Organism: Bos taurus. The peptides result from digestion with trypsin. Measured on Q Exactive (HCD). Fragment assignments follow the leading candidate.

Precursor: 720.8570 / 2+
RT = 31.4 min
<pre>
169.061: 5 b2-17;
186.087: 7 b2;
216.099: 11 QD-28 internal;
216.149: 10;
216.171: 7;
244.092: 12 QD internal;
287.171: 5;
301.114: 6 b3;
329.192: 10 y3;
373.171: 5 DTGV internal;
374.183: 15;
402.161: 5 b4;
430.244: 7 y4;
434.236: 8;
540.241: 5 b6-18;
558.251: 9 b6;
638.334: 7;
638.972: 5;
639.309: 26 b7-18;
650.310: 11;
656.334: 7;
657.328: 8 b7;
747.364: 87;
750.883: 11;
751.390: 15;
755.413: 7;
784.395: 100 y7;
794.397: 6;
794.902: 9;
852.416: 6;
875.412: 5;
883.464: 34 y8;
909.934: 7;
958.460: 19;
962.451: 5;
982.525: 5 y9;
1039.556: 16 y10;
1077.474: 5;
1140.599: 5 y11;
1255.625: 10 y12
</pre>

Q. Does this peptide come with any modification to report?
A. No modification to report.

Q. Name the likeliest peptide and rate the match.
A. {"GQDTGVVPQETPGR": "99%"}

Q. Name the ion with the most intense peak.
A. That peak, m/z 784.395, is y7: the last 7 residues (PQETPGR), charge 1+.